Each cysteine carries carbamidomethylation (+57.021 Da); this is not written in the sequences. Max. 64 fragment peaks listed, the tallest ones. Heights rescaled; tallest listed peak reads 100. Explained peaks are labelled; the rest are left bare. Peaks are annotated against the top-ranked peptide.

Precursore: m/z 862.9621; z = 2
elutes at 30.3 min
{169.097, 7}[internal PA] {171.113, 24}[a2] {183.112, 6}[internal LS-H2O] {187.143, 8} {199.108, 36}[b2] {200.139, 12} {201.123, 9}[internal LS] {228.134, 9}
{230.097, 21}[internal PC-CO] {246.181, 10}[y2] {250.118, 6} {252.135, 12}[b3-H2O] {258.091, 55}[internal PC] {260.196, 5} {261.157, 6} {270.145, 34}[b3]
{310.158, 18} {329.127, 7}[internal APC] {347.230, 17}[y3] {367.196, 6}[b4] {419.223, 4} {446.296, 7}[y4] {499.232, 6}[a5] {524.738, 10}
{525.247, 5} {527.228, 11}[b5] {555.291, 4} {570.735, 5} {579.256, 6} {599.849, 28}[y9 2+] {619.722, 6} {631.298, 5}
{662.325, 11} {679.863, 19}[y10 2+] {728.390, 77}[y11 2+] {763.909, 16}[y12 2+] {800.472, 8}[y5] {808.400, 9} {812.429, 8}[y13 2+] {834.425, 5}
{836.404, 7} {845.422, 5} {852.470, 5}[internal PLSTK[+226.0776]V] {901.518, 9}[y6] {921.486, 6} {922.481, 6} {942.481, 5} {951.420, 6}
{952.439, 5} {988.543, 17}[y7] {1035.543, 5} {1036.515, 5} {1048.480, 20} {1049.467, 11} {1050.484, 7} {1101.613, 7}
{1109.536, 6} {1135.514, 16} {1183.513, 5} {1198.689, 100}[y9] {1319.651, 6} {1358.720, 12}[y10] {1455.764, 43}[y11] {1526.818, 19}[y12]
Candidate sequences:
* TPAPCPLSTK[+226.0776]VTVK [very likely]
Mods: biotinylation on K10 | Cleavages seen: 11 of 13 | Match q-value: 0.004 | Precursor neutral mass: 1723.910 Da | Order not fixed by the main ion series: P6-L7, V13-K14

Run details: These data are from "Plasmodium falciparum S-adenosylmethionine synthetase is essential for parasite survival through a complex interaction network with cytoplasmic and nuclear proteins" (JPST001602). Sample details: organism: Plasmodium falciparum; strain: NF54; extract: streptavidin pull-down of biotinylated proteins; method: nanoLC-MS/MS Orbitrap Exploris 480 DDA positive mode. Proteolysis: trypsin. These are HCD spectra.